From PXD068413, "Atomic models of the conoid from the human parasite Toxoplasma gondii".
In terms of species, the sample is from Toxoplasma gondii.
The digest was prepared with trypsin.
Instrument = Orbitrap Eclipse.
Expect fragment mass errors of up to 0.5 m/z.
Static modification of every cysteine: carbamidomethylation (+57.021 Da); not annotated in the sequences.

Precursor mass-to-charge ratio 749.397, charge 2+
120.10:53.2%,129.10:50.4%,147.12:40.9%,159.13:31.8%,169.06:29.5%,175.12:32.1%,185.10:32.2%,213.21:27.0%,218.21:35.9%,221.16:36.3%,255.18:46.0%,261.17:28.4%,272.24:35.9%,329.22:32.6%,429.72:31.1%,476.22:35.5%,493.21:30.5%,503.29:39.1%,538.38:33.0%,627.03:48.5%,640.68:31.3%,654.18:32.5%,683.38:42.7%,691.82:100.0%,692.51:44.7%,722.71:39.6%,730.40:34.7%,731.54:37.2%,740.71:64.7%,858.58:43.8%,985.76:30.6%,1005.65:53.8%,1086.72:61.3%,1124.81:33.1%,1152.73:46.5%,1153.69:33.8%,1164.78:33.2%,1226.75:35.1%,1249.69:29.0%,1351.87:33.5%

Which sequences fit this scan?
DRPVYVQFFQAK
Assignment confidence: very strong, 99%

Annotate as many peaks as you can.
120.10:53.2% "immonium F",129.10:50.4% "y1-H2O+",147.12:40.9% "y1+",159.13:31.8% "n/a",169.06:29.5% "n/a",175.12:32.1% "n/a",185.10:32.2% "n/a",213.21:27.0% "n/a",218.21:35.9% "y2+",221.16:36.3% "n/a",255.18:46.0% "b2-NH3+",261.17:28.4% "n/a",272.24:35.9% "b2+",329.22:32.6% "n/a",429.72:31.1% "n/a",476.22:35.5% "n/a",493.21:30.5% "n/a",503.29:39.1% "n/a",538.38:33.0% "n/a",627.03:48.5% "n/a",640.68:31.3% "n/a",654.18:32.5% "n/a",683.38:42.7% "n/a",691.82:100.0% "n/a",692.51:44.7% "n/a",722.71:39.6% "n/a",730.40:34.7% "b6+",731.54:37.2% "n/a",740.71:64.7% "p-H2O++",858.58:43.8% "b7+",985.76:30.6% "n/a",1005.65:53.8% "b8+",1086.72:61.3% "n/a",1124.81:33.1% "n/a",1152.73:46.5% "b9+",1153.69:33.8% "b9+ isotope",1164.78:33.2% "n/a",1226.75:35.1% "y10+",1249.69:29.0% "n/a",1351.87:33.5% "b11+"

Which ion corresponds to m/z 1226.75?
The ion y10+ accounts for m/z 1226.75: the last 10 residues (PVYVQFFQAK), charge 1+.